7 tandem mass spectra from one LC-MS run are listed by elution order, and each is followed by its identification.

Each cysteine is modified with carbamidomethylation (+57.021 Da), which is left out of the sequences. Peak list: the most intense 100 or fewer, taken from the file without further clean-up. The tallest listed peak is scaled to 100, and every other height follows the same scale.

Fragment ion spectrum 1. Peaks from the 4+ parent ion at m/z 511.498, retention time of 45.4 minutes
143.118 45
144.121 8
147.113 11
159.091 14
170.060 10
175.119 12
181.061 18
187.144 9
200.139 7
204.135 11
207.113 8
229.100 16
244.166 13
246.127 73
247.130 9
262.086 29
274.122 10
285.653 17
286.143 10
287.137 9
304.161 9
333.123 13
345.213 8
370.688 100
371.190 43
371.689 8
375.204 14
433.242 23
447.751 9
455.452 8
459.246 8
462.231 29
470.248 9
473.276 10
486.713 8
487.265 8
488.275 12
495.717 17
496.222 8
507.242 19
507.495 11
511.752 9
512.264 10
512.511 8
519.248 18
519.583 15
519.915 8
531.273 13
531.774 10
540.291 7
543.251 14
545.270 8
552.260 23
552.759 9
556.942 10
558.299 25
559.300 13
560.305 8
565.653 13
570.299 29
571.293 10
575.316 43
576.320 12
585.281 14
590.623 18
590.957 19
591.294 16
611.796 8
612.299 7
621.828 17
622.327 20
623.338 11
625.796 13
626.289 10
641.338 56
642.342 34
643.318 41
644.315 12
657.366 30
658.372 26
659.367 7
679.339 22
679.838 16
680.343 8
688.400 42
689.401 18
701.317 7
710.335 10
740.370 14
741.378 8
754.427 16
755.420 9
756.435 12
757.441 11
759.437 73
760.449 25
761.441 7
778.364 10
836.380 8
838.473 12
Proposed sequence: CLTLHNNEGSYLAHTQGK [very strong, 99%]
Modified residues: only the fixed ones | Explained intensity: 29% | Backbone bonds with an ion: 11 of 17 | Taxon: Homo sapiens
Peak assignments: {"147.113": "y1", "204.135": "y2", "246.127": "a2", "247.130": "a2 iso1", "274.122": "b2", "285.653": "y5++", "287.137": "int(TQG)", "433.242": "y4", "459.246": "y8++", "470.248": "b4-H2O", "507.242": "precursor-NH3++++", "507.495": "precursor-NH3++++ iso1", "519.248": "y14+++", "519.583": "y14+++ iso1", "519.915": "y14+++ iso2", "531.273": "y10++", "531.774": "y10++ iso1", "556.942": "y15+++", "570.299": "y5", "590.623": "y16+++", "590.957": "y16+++ iso1", "591.294": "y16+++ iso2", "641.338": "y6", "642.342": "y6 iso1", "701.317": "y13-NH3++", "754.427": "y7", "778.364": "y14++", "836.380": "b7-NH3"}

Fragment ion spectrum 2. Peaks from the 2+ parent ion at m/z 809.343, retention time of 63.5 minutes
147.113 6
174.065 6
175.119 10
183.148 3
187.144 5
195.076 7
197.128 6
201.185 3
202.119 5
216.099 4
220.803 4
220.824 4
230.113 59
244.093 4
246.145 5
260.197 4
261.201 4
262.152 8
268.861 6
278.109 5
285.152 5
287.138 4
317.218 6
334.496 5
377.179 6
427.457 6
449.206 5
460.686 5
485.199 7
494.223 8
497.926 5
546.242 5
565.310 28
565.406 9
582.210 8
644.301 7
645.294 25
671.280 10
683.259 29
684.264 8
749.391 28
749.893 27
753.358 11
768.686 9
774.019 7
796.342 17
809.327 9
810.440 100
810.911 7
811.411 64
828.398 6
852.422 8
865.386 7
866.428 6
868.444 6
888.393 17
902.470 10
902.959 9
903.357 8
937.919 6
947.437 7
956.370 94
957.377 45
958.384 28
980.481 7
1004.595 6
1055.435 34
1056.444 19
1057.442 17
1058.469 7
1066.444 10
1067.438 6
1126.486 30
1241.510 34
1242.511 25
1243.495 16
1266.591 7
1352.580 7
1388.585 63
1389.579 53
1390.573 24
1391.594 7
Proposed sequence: TQFDAVCLTCCSR [very strong, 99%]
Modified residues: only the fixed ones | Explained intensity: 52% | Backbone bonds with an ion: 10 of 12 | Taxon: Homo sapiens
Peak assignments: {"175.119": "y1", "202.119": "a2", "230.113": "b2", "262.152": "y2", "377.179": "b3", "582.210": "y4", "644.301": "b6-H2O", "645.294": "b6-NH3", "683.259": "y5", "684.264": "y5 iso1", "796.342": "y6", "956.370": "y7", "957.377": "y7 iso1", "958.384": "y7 iso2", "1055.435": "y8", "1056.444": "y8 iso1", "1057.442": "y8 iso2", "1126.486": "y9", "1241.510": "y10", "1242.511": "y10 iso1", "1388.585": "y11", "1389.579": "y11 iso1", "1390.573": "y11 iso2"}

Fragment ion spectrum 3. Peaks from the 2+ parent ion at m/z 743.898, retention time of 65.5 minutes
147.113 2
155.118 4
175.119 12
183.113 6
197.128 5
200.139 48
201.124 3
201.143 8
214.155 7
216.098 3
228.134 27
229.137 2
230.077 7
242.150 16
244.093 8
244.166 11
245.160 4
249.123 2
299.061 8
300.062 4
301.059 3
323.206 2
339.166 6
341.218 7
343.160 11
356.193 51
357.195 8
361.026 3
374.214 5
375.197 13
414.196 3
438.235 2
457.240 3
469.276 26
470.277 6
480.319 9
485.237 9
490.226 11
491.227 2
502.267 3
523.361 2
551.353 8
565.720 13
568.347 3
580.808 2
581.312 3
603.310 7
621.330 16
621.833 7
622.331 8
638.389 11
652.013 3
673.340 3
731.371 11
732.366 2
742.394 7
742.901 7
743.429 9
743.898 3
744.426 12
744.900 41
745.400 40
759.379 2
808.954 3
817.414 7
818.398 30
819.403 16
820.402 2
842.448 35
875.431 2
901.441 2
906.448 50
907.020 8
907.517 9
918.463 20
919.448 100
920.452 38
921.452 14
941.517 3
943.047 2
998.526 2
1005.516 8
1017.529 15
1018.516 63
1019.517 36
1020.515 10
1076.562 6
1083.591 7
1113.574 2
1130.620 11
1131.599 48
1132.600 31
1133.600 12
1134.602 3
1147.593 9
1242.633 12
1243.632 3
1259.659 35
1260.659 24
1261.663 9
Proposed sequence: NIQLVTSQIDAQ(deam)R [very strong, 99%]
Modified residues: deamidation on Q12 | Explained intensity: 63% | Backbone bonds with an ion: 10 of 12 | Taxon: Homo sapiens
Peak assignments: {"175.119": "y1", "183.113": "int(VT-H2O)", "200.139": "a2", "201.124": "int(VT)", "201.143": "a2 iso1", "214.155": "int(IQ-CO)", "216.098": "int(SQ)", "228.134": "b2", "229.137": "b2 iso1", "242.150": "int(IQ)", "339.166": "b3-NH3", "341.218": "int(QLV)", "356.193": "b3", "357.195": "b3 iso1", "375.197": "y3", "469.276": "b4", "470.277": "b4 iso1", "490.226": "y4", "491.227": "y4 iso1", "568.347": "b5", "603.310": "y5", "621.330": "y11-H2O++", "621.833": "y11-H2O++ iso1", "622.331": "y11-H2O++ iso2", "731.371": "y6", "743.898": "precursor++", "818.398": "y7", "819.403": "y7 iso1", "820.402": "y7 iso2", "901.441": "y8-H2O", "919.448": "y8", "920.452": "y8 iso1", "921.452": "y8 iso2", "1018.516": "y9", "1019.517": "y9 iso1", "1020.515": "y9 iso2", "1131.599": "y10", "1132.600": "y10 iso1", "1133.600": "y10 iso2", "1134.602": "y10 iso3", "1242.633": "y11-NH3", "1243.632": "y11-NH3 iso1", "1259.659": "y11", "1260.659": "y11 iso1", "1261.663": "y11 iso2"}

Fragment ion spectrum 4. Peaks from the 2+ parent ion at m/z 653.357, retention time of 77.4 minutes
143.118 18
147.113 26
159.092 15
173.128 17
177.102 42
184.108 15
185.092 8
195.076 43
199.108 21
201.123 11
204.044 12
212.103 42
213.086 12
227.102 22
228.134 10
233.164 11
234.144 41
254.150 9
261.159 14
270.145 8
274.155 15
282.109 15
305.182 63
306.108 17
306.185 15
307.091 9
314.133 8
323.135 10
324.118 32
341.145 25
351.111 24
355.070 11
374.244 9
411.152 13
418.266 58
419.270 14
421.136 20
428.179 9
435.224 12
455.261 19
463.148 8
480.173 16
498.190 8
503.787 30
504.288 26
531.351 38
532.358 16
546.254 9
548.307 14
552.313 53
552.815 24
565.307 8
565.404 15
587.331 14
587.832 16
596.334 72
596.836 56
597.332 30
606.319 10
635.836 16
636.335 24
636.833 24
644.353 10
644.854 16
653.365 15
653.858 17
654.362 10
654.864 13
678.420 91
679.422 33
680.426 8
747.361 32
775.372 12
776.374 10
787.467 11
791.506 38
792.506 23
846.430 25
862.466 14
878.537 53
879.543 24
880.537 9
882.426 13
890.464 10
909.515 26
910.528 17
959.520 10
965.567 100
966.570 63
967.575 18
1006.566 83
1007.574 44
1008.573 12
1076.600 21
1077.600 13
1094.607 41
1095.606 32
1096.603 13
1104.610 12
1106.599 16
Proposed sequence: NPESSLFIIASK [very strong, 99%]
Modified residues: none | Explained intensity: 60% | Backbone bonds with an ion: 11 of 11 | Taxon: Homo sapiens
Peak assignments: {"147.113": "y1", "173.128": "int(SL-CO)", "184.108": "a2", "195.076": "b2-NH3", "199.108": "int(PE-CO)", "201.123": "int(SL)", "212.103": "b2", "227.102": "int(PE)", "233.164": "int(LF-CO)", "234.144": "y2", "261.159": "int(LF)", "305.182": "y3", "306.185": "y3 iso1", "314.133": "int(PES)", "323.135": "b3-H2O", "324.118": "b3-NH3", "341.145": "b3", "374.244": "int(LFI)", "411.152": "b4-NH3", "418.266": "y4", "419.270": "y4 iso1", "428.179": "b4", "435.224": "int(SSLF)", "531.351": "y5", "532.358": "y5 iso1", "587.331": "y11-H2O++", "587.832": "y11-H2O++ iso1", "596.334": "y11++", "596.836": "y11++ iso1", "597.332": "y11++ iso2", "644.353": "precursor-H2O++", "644.854": "precursor-H2O++ iso1", "678.420": "y6", "679.422": "y6 iso1", "680.426": "y6 iso2", "775.372": "b7", "776.374": "b7 iso1", "791.506": "y7", "792.506": "y7 iso1", "878.537": "y8", "879.543": "y8 iso1", "965.567": "y9", "966.570": "y9 iso1", "967.575": "y9 iso2", "1076.600": "y10-H2O", "1077.600": "y10-H2O iso1", "1094.607": "y10", "1095.606": "y10 iso1", "1096.603": "y10 iso2"}

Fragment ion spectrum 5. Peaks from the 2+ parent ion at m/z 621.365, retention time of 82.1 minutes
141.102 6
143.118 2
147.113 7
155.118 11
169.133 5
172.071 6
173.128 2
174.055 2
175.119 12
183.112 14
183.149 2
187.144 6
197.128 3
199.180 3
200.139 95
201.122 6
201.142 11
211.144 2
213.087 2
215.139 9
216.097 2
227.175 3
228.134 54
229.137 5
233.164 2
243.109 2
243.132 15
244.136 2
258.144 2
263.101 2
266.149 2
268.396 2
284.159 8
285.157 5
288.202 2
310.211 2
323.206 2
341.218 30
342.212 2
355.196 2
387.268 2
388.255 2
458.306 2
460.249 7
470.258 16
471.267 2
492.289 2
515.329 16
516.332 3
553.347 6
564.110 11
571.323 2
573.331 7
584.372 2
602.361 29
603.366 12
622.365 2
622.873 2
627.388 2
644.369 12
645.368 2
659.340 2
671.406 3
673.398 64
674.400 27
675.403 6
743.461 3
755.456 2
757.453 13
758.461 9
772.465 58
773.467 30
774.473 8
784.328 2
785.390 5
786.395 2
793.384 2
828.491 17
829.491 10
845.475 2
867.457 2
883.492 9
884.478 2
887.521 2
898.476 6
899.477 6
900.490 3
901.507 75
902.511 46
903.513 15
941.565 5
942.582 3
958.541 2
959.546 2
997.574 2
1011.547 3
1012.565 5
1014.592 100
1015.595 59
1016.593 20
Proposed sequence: NILEVASGAVLR [very strong, 99%]
Modified residues: none | Explained intensity: 76% | Backbone bonds with an ion: 10 of 11 | Taxon: Homo sapiens
Peak assignments: {"175.119": "y1", "199.180": "int(IL-CO)", "200.139": "a2", "201.142": "a2 iso1", "215.139": "int(LE-CO)", "216.097": "int(ASG)", "227.175": "int(IL)", "228.134": "b2", "229.137": "b2 iso1", "243.132": "int(LE)", "244.136": "int(LE) iso1", "258.144": "int(VAS)", "288.202": "y2", "323.206": "b3-H2O", "341.218": "b3", "387.268": "y3", "458.306": "y4", "470.258": "b4", "515.329": "y5", "516.332": "y5 iso1", "602.361": "y6", "603.366": "y6 iso1", "673.398": "y7", "674.400": "y7 iso1", "675.403": "y7 iso2", "772.465": "y8", "773.467": "y8 iso1", "774.473": "y8 iso2", "883.492": "y9-H2O", "884.478": "y9-NH3", "901.507": "y9", "902.511": "y9 iso1", "903.513": "y9 iso2", "997.574": "y10-NH3", "1014.592": "y10", "1015.595": "y10 iso1", "1016.593": "y10 iso2"}

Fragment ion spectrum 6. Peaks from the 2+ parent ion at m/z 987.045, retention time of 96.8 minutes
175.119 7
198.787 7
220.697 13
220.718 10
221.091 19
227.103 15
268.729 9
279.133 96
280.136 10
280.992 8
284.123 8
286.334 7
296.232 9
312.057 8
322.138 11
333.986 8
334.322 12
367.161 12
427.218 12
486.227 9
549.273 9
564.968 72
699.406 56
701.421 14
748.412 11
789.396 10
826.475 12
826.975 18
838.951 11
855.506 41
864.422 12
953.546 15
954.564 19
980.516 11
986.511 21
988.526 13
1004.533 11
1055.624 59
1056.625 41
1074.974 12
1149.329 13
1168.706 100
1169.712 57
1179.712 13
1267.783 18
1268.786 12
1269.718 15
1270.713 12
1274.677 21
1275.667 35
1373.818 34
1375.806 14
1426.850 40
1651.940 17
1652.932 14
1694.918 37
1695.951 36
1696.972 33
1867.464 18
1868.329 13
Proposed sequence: GYTPEGTVLTVRPPLLPY [very strong, 99%]
Modified residues: none | Explained intensity: 49% | Backbone bonds with an ion: 9 of 17 | Taxon: Homo sapiens
Peak assignments: {"221.091": "b2", "227.103": "int(PE)", "279.133": "y2", "280.136": "y2 iso1", "284.123": "int(PEG)", "322.138": "b3", "699.406": "y6", "826.475": "y15++", "826.975": "y15++ iso1", "855.506": "y7", "954.564": "y8", "1055.624": "y9", "1056.625": "y9 iso1", "1168.706": "y10", "1169.712": "y10 iso1", "1267.783": "y11", "1268.786": "y11 iso1", "1274.677": "b12", "1651.940": "y15", "1652.932": "y15 iso1"}

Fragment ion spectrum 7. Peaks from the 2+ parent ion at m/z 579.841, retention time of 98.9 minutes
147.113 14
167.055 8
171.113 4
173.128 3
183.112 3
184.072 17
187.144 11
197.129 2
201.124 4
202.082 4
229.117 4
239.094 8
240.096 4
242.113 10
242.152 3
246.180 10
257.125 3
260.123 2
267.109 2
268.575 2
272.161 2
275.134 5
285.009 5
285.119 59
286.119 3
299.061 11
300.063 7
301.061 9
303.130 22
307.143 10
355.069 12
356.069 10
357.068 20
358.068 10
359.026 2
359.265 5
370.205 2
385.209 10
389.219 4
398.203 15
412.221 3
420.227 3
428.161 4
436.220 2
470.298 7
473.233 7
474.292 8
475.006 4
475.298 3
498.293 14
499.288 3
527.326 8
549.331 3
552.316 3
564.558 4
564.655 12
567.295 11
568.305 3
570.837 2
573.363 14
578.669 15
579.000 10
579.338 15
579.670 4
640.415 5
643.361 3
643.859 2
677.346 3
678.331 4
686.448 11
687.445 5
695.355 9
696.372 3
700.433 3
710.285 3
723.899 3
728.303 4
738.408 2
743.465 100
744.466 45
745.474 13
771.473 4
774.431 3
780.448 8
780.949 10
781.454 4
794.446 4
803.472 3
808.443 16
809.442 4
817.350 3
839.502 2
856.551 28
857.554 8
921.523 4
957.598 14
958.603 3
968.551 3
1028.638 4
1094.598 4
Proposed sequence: (carb)-SATLGLVDIVK [very strong, 99%]
Modified residues: carbamylation on the N-terminus | Explained intensity: 52% | Backbone bonds with an ion: 10 of 10 | Taxon: Homo sapiens
Peak assignments: {"147.113": "y1", "171.113": "int(LG)", "184.072": "b2-H2O", "201.124": "int(DI-CO)", "202.082": "b2", "229.117": "int(DI)", "246.180": "y2", "272.161": "int(TLG)", "275.134": "a3", "285.119": "b3-H2O", "286.119": "b3-H2O iso1", "303.130": "b3", "359.265": "y3", "385.209": "int(GLVD)", "398.203": "b4-H2O", "470.298": "y9-H2O++", "473.233": "b5", "474.292": "y4", "475.298": "y4 iso1", "570.837": "precursor-H2O++", "573.363": "y5", "686.448": "y6", "743.465": "y7", "744.466": "y7 iso1", "745.474": "y7 iso2", "856.551": "y8", "857.554": "y8 iso1", "957.598": "y9", "958.603": "y9 iso1", "1028.638": "y10"}

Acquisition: Taxon: Homo sapiens. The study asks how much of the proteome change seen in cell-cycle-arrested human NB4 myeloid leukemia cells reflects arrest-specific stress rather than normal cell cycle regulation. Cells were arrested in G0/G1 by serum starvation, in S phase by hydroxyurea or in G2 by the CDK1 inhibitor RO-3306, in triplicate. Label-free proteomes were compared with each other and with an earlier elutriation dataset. Conditions of this sample: strain: NB4; material: cells; medium: RPMI-1640; method: label-free nanoLC-MS/MS, Q Exactive, Top10 HCD. Ion dissociation was performed by HCD.